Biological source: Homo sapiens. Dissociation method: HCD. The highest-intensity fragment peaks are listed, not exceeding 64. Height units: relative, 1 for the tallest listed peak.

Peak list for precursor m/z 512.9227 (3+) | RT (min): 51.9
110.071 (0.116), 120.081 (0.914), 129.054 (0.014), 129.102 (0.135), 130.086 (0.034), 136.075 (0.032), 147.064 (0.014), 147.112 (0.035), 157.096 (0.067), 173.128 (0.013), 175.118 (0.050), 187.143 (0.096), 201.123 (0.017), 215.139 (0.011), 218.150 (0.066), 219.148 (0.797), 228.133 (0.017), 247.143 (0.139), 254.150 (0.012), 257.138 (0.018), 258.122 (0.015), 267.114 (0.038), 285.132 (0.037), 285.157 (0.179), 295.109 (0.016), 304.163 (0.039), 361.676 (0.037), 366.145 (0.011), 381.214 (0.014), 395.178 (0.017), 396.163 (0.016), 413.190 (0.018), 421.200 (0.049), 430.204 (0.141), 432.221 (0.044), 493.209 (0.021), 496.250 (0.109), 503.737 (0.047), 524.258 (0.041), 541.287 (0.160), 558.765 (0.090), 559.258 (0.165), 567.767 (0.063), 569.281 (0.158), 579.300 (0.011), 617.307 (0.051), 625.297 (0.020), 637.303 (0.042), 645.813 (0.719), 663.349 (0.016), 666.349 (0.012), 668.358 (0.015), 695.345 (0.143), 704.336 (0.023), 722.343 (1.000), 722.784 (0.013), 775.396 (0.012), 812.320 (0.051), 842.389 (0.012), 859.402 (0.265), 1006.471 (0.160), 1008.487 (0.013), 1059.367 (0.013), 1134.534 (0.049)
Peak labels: y1 = 175.118 | y4 = 496.250 | y5 = 625.297 | y6 = 722.343 | y6^2 = 361.676 | y7 = 859.402 | y7^2 = 430.204 | y8 = 1006.471 | y8^2 = 503.737 | y9 = 1134.534 | y9^2 = 567.767 | y10^2 = 617.307 | y11^2 = 645.813 | y12^2 = 695.345 | b2 = 247.143 | b3 = 304.163 | y6-18 = 704.336 | y7-18^2 = 421.200 | y9-18^2 = 558.765 | y9-17^2 = 559.258 | y11-17^2 = 637.303 | a2 = 219.148 | internal-VG-28 = 129.102 | internal-VG = 157.096 | internal-VQ = 228.133 | internal-FH-28 = 257.138 | internal-FH = 285.132 | internal-QFH = 413.190 | internal-GVQF = 432.221 | Imm-H = 110.071 | Imm-F = 120.081
Hits:
* FVGVQFHPEFSSR, 99%
Formula: C72H101N19O19
Monoisotopic mass: 1535.7521 Da
Share of listed intensity explained: 82%
Bonds covered: 10 of 12
Organism: Homo sapiens
Stretches of unproven order: F10-S12